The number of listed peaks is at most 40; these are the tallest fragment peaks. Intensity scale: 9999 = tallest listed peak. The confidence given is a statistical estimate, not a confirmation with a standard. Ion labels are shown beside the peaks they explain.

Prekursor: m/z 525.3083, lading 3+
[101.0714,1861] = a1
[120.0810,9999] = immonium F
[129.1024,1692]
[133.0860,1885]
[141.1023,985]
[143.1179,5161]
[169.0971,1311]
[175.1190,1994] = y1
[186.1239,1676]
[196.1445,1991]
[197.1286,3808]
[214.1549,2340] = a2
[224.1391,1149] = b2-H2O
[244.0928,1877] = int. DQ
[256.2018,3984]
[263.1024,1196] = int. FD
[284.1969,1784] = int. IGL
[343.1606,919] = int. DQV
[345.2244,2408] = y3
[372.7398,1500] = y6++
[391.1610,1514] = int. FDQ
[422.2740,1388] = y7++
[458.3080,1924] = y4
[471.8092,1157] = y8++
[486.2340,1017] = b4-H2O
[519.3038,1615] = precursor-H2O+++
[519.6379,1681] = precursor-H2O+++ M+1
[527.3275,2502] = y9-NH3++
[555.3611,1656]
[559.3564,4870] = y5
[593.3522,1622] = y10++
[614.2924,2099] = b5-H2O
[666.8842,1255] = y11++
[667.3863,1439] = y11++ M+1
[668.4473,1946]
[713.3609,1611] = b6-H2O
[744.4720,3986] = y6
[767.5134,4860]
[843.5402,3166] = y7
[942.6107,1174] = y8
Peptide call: QLFDQVVK(+57.02)TIGLR (prob. 0.90)
Modifications: carbamidomethylation on K8
Chemical formula: C71H120N20O20
Theoretical neutral mass: 1572.8988 Da
Mass error: +2.7 ppm
Matched intensity: 66%
Bonds covered: 9 of 12
Measured neutral mass: 1572.903 Da
Residues the ladder does not order: Q1-L2, D4-Q5, G11-L12

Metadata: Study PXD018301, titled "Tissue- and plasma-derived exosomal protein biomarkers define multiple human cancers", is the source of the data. The study covers Homo sapiens and Mus musculus. Sample details: strain: 4T1 (breast cancer cell line); material: exosomes from cell culture supernatant; extract: sequential ultracentrifugation, tryptic digest. The proteins underwent trypsin digestion. Fragmentation | HCD.